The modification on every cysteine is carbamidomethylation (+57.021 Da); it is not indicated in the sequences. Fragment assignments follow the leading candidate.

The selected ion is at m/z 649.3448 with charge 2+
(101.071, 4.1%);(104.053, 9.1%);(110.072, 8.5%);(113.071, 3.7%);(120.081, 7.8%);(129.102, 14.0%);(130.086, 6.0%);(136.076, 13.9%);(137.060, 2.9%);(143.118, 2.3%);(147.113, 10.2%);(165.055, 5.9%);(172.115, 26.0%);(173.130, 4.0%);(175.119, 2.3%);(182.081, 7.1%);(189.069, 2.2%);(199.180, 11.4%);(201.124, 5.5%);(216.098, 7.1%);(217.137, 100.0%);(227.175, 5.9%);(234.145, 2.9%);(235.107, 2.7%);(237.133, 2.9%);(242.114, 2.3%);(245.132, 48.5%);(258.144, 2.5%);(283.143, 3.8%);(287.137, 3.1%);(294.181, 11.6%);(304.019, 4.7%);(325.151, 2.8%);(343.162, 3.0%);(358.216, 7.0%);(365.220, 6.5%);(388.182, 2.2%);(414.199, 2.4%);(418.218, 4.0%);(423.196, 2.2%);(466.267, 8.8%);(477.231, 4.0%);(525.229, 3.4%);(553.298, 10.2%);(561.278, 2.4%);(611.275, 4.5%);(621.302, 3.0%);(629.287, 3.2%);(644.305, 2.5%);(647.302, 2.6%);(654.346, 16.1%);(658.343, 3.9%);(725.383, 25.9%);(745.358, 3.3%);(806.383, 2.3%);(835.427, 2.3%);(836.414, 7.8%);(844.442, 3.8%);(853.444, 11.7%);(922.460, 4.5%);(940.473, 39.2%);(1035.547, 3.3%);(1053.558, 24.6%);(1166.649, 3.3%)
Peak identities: 147.113 [y1], 294.181 [y2], 365.220 [y3], 466.267 [y4], 553.298 [y5], 654.346 [y6], 725.383 [y7], 853.444 [y8], 940.473 [y9], 1053.558 [y10], 1166.649 [y11], 245.132 [b2], 358.216 [b3], 129.102 [y1-H2O], 130.086 [y1-NH3], 835.427 [y8-H2O], 836.414 [y8-NH3], 418.218 [y8-H2O++], 922.460 [y9-H2O], 1035.547 [y10-H2O], 217.137 [a2], 173.130 [LS-CO internal], 199.180 [LL-CO internal], 201.124 [LS internal], 216.098 [SQ internal], 227.175 [LL internal], 287.137 [SQA internal], 388.182 [SQAT internal], 101.071 [immonium Q], 104.053 [immonium M], 120.081 [immonium F]
Suggested sequence: MLLSQATSTAFK (confidence 0.99)
PTMs: none
Theoretical neutral mass: 1296.6748 Da
Error: +0.2 ppm
Matched intensity: 74%
Protein: UDP-3-O-acylglucosamine N-acyltransferase (lpxD, A0AAI8QG35)
Protein's organism: Helicobacter cinaedi
Precursor neutral mass: 1296.675 Da
Stretches of unproven order: none

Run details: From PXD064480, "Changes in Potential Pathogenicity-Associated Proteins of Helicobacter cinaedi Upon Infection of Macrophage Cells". The sample was prepared from Helicobacter cinaedi CCUG 18818 = ATCC BAA-847. Proteome of Helicobacter cinaedi strain BAA-847 was profiled under standard culture conditions and after 24 h infection of M1-type macrophages derived from donor blood, to find proteins linked to pathogenicity and foam cell formation. Experimental condition: strain: ATCC BAA-847. Enzymatic digestion was performed using trypsin. Note that the instrument was Q Exactive HF.